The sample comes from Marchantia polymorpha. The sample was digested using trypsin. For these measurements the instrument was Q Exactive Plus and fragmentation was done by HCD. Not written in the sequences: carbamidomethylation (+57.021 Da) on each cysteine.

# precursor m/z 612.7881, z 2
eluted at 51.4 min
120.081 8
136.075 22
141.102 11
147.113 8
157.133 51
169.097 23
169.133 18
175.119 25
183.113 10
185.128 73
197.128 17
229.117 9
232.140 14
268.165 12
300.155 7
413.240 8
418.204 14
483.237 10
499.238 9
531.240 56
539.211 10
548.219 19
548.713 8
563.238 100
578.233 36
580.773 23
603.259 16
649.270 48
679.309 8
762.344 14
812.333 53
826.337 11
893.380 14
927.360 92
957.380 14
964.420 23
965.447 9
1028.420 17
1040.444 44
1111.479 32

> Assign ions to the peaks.
y1 +R 175.119; y2 +G 232.140; y4 +GE 418.204; y5 +C 578.233; y6 +A 649.270; y7 +Y 812.333; y8 +D 927.360; y9 +I 1040.444; y10 +A 1111.479; b2 +IA 185.128; b4 +ID 413.240; a2 157.133; internal-ID 229.117; internal-AID 300.155; immonium Y 136.075

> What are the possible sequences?
IAIDYACGEGR
Estimated confidence: near certain, 99%
Likely co-fragmented peptide: VPAMM(+15.99)ELM(+15.99)DR [z=2] - b2 197.128; b3 268.165; y5 679.309; y6 826.337; y7 957.380; y8 1028.420